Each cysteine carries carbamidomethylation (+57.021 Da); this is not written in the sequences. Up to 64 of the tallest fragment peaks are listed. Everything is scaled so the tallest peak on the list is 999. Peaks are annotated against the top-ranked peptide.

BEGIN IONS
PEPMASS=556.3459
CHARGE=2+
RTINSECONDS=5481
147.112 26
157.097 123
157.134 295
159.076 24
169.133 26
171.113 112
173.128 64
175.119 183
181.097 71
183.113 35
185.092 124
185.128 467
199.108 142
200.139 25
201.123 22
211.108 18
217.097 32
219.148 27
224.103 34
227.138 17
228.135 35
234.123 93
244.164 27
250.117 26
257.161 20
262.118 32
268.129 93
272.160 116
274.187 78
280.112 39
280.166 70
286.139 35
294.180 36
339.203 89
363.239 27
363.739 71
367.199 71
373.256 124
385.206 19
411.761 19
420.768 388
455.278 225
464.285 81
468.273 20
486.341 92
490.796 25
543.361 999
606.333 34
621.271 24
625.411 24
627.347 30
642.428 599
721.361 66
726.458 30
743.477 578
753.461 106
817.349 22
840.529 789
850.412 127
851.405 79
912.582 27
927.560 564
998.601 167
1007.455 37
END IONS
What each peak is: y1 +R = 175.119, y2 +V = 274.187, y3 +V = 373.256, y4 +L = 486.341, y5 +G = 543.361, y6 +V = 642.428, y7 +T = 743.477, y8 +P = 840.529, y8++ = 420.768, y9 +S = 927.560, y9++ = 464.285, y10 +A = 998.601, b2 +LA = 185.128, b3 +S = 272.160, y2-NH3 = 257.161, y7-H2O++ = 363.239, y8-H2O++ = 411.761, y9-H2O++ = 455.278, y10-H2O++ = 490.796, a2 = 157.134, a3 = 244.164, VG internal = 157.097, AS internal = 159.076, GL internal = 171.113, TV-CO internal = 173.128, PT-H2O internal = 181.097, TV-H2O internal = 183.113, SP internal = 185.092, PT internal = 199.108, TV internal = 201.123, SPT-H2O internal = 268.129, SPT internal = 286.139, SPTV internal = 385.206
Rank 1: LASPTVGLVVR
Assignment confidence: 99%
Modifications: none | Elemental formula: C50H90N14O14 | Calculated monoisotopic mass: 1110.6761 Da | Explained intensity: 83% | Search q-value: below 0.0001 | Protein's organism: Bdellovibrio bacteriovorus

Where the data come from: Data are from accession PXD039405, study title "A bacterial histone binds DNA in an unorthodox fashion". Proteolytic enzyme: trypsin. The fragments were produced by HCD.